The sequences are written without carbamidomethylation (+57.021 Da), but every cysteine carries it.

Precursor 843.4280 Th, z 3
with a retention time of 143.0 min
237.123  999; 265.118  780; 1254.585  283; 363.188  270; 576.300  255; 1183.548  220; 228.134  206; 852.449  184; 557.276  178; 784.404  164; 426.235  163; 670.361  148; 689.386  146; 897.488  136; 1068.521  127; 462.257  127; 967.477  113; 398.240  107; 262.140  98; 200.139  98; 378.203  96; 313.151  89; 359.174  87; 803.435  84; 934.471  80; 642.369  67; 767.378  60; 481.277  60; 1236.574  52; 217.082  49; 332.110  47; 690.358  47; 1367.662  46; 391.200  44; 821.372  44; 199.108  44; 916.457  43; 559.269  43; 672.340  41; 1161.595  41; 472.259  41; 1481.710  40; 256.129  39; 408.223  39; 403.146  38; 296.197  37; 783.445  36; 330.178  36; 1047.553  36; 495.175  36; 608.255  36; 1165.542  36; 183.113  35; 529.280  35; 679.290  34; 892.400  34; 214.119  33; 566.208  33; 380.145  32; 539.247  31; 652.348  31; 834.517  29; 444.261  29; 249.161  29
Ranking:
1) TYLPTGGLMLNIADTDYLNVTDK [0.99]
Mods: none; Precursor mass error: +4.2 ppm; Cleavages seen: 16 of 22; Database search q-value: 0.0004; Protein match: Mitochondrial prohibitin complex protein 2 (phb-2, P50093); Protein positions: 270-292; Species: Caenorhabditis elegans; Precursor neutral mass: 2527.262 Da; Residues whose order the peaks leave open: T1-Y2, P4-T5, G6-L8, L18-N19, D22-K23
Fragment matches:
237.123  999 = a2; 265.118  780 = b2; 1254.585  283 = y11; 363.188  270 = y3; 576.300  255 = b5; 1183.548  220 = y10; 228.134  206 = internal LN; 852.449  184 = y7; 557.276  178 = internal PTGGLM; 784.404  164 = ?; 426.235  163 = internal PTGGL; 670.361  148 = ?; 689.386  146 = y6; 897.488  136 = ?; 1068.521  127 = y9; 462.257  127 = y4; 967.477  113 = y8; 398.240  107 = ?; 262.140  98 = y2; 200.139  98 = internal LN-28; 378.203  96 = b3; 313.151  89 = internal PTGG; 359.174  87 = internal MLN; 803.435  84 = b8; 934.471  80 = b9; 642.369  67 = ?; 767.378  60 = ?; 481.277  60 = ?; 1236.574  52 = y11-18; 217.082  49 = internal DT; 332.110  47 = internal DTD; 690.358  47 = ?; 1367.662  46 = y12; 391.200  44 = internal YLN; 821.372  44 = ?; 199.108  44 = internal PT; 916.457  43 = b9-18; 559.269  43 = y5-17; 672.340  41 = b7-18; 1161.595  41 = b11; 472.259  41 = internal LMLN; 1481.710  40 = y13; 256.129  39 = internal PTG; 408.223  39 = ?; 403.146  38 = internal ADTD; 296.197  37 = ?; 783.445  36 = ?; 330.178  36 = ?; 1047.553  36 = b10; 495.175  36 = internal DTDY; 608.255  36 = ?; 1165.542  36 = y10-18; 183.113  35 = ?; 529.280  35 = ?; 679.290  34 = ?; 892.400  34 = ?; 214.119  33 = internal NV; 566.208  33 = ?; 380.145  32 = internal TDY; 539.247  31 = ?; 652.348  31 = ?; 834.517  29 = ?; 444.261  29 = ?; 249.161  29 = ?

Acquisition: The study's record names Caenorhabditis elegans and Homo sapiens. The peptides result from digestion with trypsin. Setup: Q Exactive HF, HCD.